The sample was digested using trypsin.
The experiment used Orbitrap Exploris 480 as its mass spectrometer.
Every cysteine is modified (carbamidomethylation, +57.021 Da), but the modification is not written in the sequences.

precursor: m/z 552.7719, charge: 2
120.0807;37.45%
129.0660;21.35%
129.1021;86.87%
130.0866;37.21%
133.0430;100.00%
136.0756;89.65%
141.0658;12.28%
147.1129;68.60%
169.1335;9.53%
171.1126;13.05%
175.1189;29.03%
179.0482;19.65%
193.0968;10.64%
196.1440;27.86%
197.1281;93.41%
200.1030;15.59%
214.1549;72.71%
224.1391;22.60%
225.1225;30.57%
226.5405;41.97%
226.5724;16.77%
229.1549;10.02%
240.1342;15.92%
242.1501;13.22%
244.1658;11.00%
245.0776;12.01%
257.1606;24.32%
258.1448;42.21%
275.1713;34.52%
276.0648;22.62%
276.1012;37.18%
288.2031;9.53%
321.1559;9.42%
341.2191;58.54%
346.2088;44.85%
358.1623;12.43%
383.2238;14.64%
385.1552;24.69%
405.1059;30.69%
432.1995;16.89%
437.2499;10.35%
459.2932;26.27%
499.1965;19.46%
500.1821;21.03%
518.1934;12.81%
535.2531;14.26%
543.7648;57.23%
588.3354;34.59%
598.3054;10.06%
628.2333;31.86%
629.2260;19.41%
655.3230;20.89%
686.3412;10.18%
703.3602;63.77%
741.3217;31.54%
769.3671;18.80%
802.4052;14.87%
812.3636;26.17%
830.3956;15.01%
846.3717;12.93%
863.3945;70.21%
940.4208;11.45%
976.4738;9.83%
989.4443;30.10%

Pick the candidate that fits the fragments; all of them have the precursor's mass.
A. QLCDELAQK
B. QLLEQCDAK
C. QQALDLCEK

A
Matched b and y fragment ions: 10 for A, 5 for B and 2 for C.

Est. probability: 99%
Peak identities: 129.1021 [y1-H2O] | 130.0866 [y1-NH3] | 133.0430 [immonium C(cam)] | 147.1129 [y1] | 200.1030 [internal-AQ] | 214.1549 [a2] | 224.1391 [b2-H2O] | 225.1225 [b2-NH3] | 242.1501 [b2] | 245.0776 [internal-DE] | 257.1606 [y2-H2O] | 258.1448 [y2-NH3] | 275.1713 [y2] | 276.0648 [internal-CD] | 346.2088 [y3] | 358.1623 [internal-DEL] | 385.1552 [b3-NH3] | 405.1059 [internal-CDE] | 432.1995 [y7++] | 459.2932 [y4] | 499.1965 [b4-H2O] | 500.1821 [b4-NH3] | 518.1934 [internal-LCDE] | 543.7648 [parent-H2O++] | 588.3354 [y5] | 629.2260 [b5-NH3] | 686.3412 [y6-NH3] | 703.3602 [y6] | 741.3217 [b6-H2O] | 812.3636 [b7-H2O] | 846.3717 [y7-NH3] | 863.3945 [y7] | 940.4208 [b8-H2O] | 976.4738 [y8]